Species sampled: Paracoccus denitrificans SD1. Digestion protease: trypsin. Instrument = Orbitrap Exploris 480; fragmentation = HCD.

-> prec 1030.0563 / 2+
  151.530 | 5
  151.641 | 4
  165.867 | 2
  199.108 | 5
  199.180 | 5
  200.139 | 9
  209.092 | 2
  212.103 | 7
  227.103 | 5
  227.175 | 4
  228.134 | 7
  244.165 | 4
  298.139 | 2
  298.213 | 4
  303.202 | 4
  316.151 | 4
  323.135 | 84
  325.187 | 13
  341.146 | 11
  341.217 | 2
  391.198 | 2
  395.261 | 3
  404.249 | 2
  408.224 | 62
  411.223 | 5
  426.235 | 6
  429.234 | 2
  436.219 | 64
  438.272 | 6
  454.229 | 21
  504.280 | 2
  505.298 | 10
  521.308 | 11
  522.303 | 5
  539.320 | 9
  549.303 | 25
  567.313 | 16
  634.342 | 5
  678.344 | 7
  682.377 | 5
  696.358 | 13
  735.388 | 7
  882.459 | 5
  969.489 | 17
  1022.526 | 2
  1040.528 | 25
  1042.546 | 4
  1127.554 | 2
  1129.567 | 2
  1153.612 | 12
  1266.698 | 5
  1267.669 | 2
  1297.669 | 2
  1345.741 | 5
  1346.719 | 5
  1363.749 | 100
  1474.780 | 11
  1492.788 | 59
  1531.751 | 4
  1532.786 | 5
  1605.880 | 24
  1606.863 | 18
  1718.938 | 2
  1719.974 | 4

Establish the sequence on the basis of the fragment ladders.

The precursor appears at m/z 1030.0563 with charge 2+; its neutral mass is 2058.098 Da.

y ions in order from the C-terminus, measured from water plus a proton (19.018):
y? 303.202: +284.184 = a gap consistent with K + R
y? 404.249: +101.047 = T
y? 505.298: +101.049 = T
y? 634.342: +129.044 = E
y? 735.388: +101.046 = T
y? 882.459: +147.071 = F
y? 969.489: +87.030 = S
y? 1040.528: +71.039 = A
y? 1153.612: +113.084 = L/I
y? 1266.698: +113.086 = L/I
y? 1363.749: +97.051 = P
y? 1492.788: +129.039 = E
y? 1605.880: +113.092 = L/I
From the last y ion to the whole peptide (MH+): 453.23 = a gap, left open

b-ion ladder, read starting at the N-terminus, from a single proton (1.007):
b2 227.103: +226.096 = a gap consistent with E + P
b3 341.146: +114.043 = N
b4 454.229: +113.083 = L/I
b5 567.313: +113.084 = L/I
b6 696.358: +129.045 = E

These steps get as far as {226.096}NLLEPLLASFTETT{284.184}, leaving the gaps open. Read L as L or I.

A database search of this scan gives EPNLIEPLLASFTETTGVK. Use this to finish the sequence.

EP accounts for the 226.096 gap (calc. 226.095).
GVK accounts for the 284.184 gap (calc. 284.185).
The peptide's calculated mass is 2058.088 Da.

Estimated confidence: 90%
Assignments: 1363.749 [y13] | 323.135 [b3-H2O] | 436.219 [b4-H2O] | 1492.788 [y14] | 549.303 [b5-H2O] | 1040.528 [y10] | 1605.880 [y15] | 454.229 [b4] | 969.489 [y9] | 567.313 [b5] | 325.187 [int(PNL)] | 696.358 [b6] | 1153.612 [y11] | 1474.780 [y14-H2O] | 341.146 [b3] | 505.298 [y5] | 200.139 [int(NL-CO)] | 539.320 [a5] | 212.103 [int(PN)] | 228.134 [int(NL)] | 678.344 [b6-H2O] | 735.388 [y7] | 426.235 [a4] | 438.272 [int(PNLI)] | 1266.698 [y12] | 199.180 [int(LI-CO)] | 882.459 [y8] | 682.377 [y13²⁺] | 1345.741 [y13-H2O] | 1346.719 [y13-NH3] | 199.108 [a2] | 634.342 [y6] | 227.103 [b2] | 227.175 [int(LI)] | 303.202 [y3] | 298.213 [int(LLA)] | 404.249 [y4] | 209.092 [b2-H2O] | 341.217 [int(NLI)] | 1022.526 [y10-H2O]